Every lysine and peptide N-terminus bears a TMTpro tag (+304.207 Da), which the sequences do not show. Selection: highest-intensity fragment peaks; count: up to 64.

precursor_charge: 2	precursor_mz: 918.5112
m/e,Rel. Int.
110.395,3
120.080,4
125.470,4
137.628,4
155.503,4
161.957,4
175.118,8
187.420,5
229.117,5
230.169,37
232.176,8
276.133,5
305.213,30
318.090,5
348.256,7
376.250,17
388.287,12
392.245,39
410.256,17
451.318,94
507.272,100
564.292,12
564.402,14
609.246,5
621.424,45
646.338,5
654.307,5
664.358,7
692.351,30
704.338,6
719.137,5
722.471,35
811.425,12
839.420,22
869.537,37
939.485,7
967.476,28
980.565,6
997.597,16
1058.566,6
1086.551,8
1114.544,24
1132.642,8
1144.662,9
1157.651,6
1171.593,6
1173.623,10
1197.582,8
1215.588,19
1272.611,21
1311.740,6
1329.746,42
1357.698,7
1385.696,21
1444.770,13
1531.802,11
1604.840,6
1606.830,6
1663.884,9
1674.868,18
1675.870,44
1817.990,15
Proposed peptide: SDGQFQFTGIK (99%)
Molecular formula: C71[13C]14H132N16[15N]4O24
Error: +0.2 ppm
Share of listed intensity explained: 70%
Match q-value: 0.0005
Neutral mass: 1835.008 Da
Residues the ladder does not order: none
Fragment matches:
- Imm-F, 120.08
- internal QF, 276.13
- tag ion, 305.21
- b1, 392.25
- y1, 451.32
- b2, 507.27
- b3, 564.29
- y2, 564.40
- y3, 621.42
- a4, 664.36
- b4, 692.35
- y4, 722.47
- a5, 811.43
- b5, 839.42
- y5, 869.54
- a6, 939.49
- b6, 967.48
- y6-NH3, 980.57
- y6, 997.60
- a7, 1086.55
- b7, 1114.54
- y7, 1144.66
- b8-H2O, 1197.58
- b8, 1215.59
- b9, 1272.61
- y9-H2O, 1311.74
- y9, 1329.75
- a10, 1357.70
- b10, 1385.70
- y10, 1444.77

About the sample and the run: The sample is from Mus musculus. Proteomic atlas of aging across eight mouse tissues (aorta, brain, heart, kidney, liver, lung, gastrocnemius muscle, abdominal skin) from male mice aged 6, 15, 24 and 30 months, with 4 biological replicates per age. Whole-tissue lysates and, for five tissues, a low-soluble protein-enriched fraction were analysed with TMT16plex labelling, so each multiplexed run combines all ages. Recorded for this sample: strain: C57BL/6J; genotype: wild type; mixed in run: ages 6, 15, 24 and 30 months. The digesting enzyme was trypsin. These spectra were measured on Orbitrap Fusion Lumos.